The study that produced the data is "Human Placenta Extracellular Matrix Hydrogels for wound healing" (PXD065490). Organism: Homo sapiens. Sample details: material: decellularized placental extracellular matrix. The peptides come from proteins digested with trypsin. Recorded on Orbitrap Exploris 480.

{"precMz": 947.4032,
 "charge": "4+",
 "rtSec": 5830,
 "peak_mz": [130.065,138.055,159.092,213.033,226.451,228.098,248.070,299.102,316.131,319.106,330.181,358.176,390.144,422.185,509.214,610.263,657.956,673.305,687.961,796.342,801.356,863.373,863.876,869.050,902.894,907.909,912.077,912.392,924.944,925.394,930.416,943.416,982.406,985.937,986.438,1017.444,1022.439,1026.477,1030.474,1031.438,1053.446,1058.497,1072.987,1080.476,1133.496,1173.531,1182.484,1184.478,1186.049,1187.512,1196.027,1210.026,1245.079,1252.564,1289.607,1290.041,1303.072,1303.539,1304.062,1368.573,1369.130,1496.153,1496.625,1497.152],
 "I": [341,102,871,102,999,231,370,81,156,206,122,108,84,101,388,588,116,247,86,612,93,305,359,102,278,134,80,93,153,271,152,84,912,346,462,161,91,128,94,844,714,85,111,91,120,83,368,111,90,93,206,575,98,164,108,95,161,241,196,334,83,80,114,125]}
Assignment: SC[Carbamidomethyl]AAGARPPASPEPC[Carbamidomethyl]HGTPC[Carbamidomethyl]PPYWEAGEWTSC[Carbamidomethyl]SR
P(correct): 90%
Elemental formula: C160H232N48O52S4
Theoretical neutral mass: 3785.5868 Da
Precursor error: -0.8 ppm
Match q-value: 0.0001
From protein: ADAMTS-like protein 4 (ADAMTSL4, Q6UY14)
Residues the ladder does not order: S1-C2, G5-S11, P12-E13, P14-T18, P19-C20, P21-Y23, C32-R34
Matched peaks: imm W at 159.092, b2 at 248.070, internal WE at 316.131, b3 at 319.106, internal PPY at 358.176, b4 at 390.144, y3 at 422.185, y4 at 509.214, y5 at 610.263, b20+++ at 687.961, y6 at 796.342, y14++ at 863.373, y14++ isotope at 863.876, b24+++ at 869.050, b18++ at 902.894, y7 at 925.394, y8 at 982.406, b20-H2O++ at 1022.439, b11 at 1026.477, b20++ at 1031.438, y9 at 1053.446, y10 at 1182.484, b23++ at 1210.026, b13 at 1252.564, b24++ at 1303.072, y11 at 1368.573, b28++ at 1496.153